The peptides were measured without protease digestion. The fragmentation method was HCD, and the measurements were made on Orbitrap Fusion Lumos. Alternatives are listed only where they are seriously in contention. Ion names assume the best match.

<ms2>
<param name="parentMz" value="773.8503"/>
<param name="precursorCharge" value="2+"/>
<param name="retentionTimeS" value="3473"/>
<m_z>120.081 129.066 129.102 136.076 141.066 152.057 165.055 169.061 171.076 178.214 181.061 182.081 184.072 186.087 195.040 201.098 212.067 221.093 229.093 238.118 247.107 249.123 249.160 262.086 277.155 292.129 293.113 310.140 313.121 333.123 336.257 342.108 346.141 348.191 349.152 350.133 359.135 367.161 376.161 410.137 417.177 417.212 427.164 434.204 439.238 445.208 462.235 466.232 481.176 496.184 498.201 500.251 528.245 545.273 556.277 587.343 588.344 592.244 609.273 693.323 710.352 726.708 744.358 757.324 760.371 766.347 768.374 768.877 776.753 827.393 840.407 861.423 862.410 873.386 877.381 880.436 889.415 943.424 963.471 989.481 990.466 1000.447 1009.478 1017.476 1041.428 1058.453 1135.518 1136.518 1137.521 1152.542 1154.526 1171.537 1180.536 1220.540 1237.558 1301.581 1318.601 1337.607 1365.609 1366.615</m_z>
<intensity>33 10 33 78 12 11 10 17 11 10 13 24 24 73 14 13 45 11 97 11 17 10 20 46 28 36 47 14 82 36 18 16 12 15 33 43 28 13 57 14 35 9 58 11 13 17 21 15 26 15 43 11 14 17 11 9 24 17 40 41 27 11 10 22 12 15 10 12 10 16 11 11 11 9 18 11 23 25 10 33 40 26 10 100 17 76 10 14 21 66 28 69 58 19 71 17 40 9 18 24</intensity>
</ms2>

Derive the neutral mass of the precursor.
1545.686 Da, calculated as (m/z − 1.00728) × 2.

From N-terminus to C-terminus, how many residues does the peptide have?
Residues: 12.

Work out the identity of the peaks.
- 120.081: F immonium
- 136.076: Y immonium
- 182.081: y(1)
- 186.087: internal GQ
- 201.098: a(2)
- 212.067: b(2)-NH3
- 221.093: internal YG
- 229.093: b(2)
- 292.129: y(2)-H2O
- 293.113: y(2)-NH3
- 310.140: y(2)
- 349.152: y(3)-H2O
- 350.133: y(3)-NH3
- 359.135: b(3)-NH3
- 367.161: y(3)
- 376.161: b(3)
- 445.208: b(7)^2
- 760.371: b(6)
- 861.423: a(7)
- 889.415: b(7)
- 943.424: y(7)
- 989.481: a(8)
- 1000.447: b(8)-NH3
- 1017.476: b(8)
- 1041.428: y(8)-NH3
- 1058.453: y(8)
- 1152.542: a(9)
- 1171.537: y(9)
- 1180.536: b(9)
- 1220.540: b(10)-NH3
- 1237.558: b(10)
- 1301.581: y(10)-NH3
- 1318.601: y(10)
- 1365.609: b(11)
- 1366.615: b(11)+i

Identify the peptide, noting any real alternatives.
* NNFLDREQYGQY (confidence 99%)

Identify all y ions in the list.
y1, y2, y3, y7, y8, y9 and y10.

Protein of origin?
Desmoglein-1 (DSG1, Q02413), residues 222 to 233.

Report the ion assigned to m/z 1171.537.
Assignment for m/z 1171.537: y(9), i.e. the last 9 residues (LDREQYGQY), charge 1+.

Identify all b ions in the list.
b2, b3, b6, b7, b8, b9, b10 and b11.